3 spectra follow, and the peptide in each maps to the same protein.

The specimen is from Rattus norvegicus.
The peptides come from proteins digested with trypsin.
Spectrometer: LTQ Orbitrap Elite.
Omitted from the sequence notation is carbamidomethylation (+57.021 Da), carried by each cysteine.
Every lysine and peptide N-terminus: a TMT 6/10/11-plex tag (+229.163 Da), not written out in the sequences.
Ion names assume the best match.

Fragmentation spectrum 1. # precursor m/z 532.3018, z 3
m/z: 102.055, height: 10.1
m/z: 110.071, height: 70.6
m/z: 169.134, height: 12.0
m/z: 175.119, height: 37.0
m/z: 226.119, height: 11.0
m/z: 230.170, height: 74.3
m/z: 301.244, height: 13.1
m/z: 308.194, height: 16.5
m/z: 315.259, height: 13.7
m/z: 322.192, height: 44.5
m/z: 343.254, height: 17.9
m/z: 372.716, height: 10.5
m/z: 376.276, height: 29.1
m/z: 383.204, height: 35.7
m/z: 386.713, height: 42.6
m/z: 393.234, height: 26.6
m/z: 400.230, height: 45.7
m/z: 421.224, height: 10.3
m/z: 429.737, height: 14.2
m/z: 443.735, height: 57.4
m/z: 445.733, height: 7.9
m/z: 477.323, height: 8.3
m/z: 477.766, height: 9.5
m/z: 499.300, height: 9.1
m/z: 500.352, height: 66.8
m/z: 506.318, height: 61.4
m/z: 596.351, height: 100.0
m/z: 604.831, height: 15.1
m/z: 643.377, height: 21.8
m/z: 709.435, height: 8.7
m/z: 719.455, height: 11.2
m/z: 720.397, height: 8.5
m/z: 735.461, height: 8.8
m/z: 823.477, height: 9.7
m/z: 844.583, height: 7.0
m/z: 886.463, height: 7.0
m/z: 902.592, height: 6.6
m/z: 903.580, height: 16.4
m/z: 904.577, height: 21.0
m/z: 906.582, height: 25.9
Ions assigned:
mz,ion
102.055,imm E
110.071,imm H
175.119,y1
226.119,PQ internal
230.170,whole tag
322.192,b3++
383.204,y3-NH3
386.713,b4++
393.234,b1
400.230,y3
443.735,b5++
499.300,y4
506.318,b2
596.351,y5
643.377,b3
709.435,y6
823.477,y7
886.463,b5
Proposed sequence: YLHENLPVPQR [99%]

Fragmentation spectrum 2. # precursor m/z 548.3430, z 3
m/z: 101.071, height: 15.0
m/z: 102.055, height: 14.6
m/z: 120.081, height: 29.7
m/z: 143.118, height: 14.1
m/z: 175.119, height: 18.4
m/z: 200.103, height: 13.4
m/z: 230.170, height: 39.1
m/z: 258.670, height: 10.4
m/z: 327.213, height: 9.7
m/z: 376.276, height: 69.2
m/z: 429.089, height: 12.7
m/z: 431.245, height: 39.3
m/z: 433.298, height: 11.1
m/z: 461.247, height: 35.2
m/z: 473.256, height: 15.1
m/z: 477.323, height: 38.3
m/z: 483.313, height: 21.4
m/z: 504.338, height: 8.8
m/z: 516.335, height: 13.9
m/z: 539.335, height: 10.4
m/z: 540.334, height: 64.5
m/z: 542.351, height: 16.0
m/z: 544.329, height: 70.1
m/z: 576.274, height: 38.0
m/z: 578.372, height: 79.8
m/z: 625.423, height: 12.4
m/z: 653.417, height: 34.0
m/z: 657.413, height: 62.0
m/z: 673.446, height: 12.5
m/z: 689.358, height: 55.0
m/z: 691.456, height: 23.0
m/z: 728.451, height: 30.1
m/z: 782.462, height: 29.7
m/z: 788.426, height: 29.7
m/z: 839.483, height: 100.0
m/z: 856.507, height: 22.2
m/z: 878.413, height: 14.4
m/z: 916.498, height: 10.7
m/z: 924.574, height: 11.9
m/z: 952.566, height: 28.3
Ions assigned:
mz,ion
102.055,imm E
230.170,whole tag
376.276,y1
477.323,y2
483.313,b3
540.334,b4
578.372,y3
625.423,a5
653.417,b5
673.446,y4-H2O
691.456,y4
782.462,b6
839.483,b7
924.574,a8
952.566,b8
Proposed sequence: GPVGLEGLLTTK [99%]

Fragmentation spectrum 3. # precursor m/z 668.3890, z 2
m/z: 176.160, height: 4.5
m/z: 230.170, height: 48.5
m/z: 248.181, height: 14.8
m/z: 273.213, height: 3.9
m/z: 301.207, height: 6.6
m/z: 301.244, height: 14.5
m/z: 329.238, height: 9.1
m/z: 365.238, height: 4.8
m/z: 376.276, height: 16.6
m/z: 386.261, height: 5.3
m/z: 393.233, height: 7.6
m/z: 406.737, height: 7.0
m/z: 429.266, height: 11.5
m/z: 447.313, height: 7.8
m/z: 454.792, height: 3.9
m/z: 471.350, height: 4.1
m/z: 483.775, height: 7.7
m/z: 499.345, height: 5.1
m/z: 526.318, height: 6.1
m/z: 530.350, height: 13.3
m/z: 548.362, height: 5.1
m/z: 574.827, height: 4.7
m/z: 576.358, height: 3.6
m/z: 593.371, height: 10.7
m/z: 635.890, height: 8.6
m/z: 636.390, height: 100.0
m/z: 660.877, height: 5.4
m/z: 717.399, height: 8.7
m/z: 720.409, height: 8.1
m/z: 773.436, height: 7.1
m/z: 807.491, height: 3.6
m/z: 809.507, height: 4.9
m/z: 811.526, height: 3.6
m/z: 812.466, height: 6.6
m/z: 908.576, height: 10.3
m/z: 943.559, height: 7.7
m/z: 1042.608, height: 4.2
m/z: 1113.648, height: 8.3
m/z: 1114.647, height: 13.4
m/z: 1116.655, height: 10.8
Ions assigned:
mz,ion
230.170,whole tag
301.244,a1
329.238,b1
376.276,y1
386.261,b2
447.313,y2
471.350,a3
499.345,b3
576.358,y3
636.390,p-CH4SO++
773.436,y6-CH4SO
Proposed sequence: VGLGGM[Oxidation]EAK [99%]

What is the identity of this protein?
Delta-1-pyrroline-5-carboxylate synthase (Aldh18a1, A0A8I6AAN3).

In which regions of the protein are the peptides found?
VGLGGMEAK (303-311), GPVGLEGLLTTK (750-761), YLHENLPVPQR (782-792).

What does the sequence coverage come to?
In residues: 32 of 795, or 4%.